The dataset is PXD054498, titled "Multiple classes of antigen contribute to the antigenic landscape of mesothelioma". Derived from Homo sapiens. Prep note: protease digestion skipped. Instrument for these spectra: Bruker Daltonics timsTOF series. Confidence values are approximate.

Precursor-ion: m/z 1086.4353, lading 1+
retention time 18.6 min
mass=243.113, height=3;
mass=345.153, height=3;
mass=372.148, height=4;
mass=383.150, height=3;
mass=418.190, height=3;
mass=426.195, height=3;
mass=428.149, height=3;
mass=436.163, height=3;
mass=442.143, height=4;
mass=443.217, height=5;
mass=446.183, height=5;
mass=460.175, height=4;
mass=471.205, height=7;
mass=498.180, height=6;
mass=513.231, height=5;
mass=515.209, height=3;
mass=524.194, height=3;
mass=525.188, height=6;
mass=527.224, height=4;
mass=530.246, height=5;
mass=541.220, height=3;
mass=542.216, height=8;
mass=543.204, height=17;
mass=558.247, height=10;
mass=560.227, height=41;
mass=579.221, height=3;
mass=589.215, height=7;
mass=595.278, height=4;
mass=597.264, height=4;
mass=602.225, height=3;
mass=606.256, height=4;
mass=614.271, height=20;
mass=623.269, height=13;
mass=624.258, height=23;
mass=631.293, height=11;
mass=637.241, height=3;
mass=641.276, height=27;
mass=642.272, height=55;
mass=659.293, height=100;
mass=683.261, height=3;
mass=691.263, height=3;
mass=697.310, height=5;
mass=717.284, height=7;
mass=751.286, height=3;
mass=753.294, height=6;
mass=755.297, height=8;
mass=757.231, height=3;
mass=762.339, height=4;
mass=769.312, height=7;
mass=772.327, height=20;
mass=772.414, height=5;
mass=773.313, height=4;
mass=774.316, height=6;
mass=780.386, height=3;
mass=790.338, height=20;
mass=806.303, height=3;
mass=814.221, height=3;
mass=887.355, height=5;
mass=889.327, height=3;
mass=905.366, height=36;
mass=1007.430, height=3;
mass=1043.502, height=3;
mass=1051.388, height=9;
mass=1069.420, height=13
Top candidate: TSEQNVMDY (firm)
Mods: none
Elemental formula: C44H67N11O19S
Calculated mass: 1085.4335 Da
Explained intensity: 64%
Bond coverage: 6 of 8
Measured neutral mass: 1085.428 Da
Order not shown by the fragments: T1-E3
Assigned peaks: 243.113 = int. QN, 345.153 = int. NVM, 372.148 = int. EQN, 418.190 = a4, 428.149 = y3, 446.183 = b4, 527.224 = y4, 542.216 = b5-H2O, 543.204 = b5-NH3, 560.227 = b5, 623.269 = y5-H2O, 641.276 = y5, 642.272 = b6-NH3, 659.293 = b6, 751.286 = y6-H2O, 762.339 = a7, 769.312 = y6, 772.327 = b7-H2O, 773.313 = b7-NH3, 790.338 = b7, 887.355 = b8-H2O, 905.366 = b8, 1069.420 = p-NH3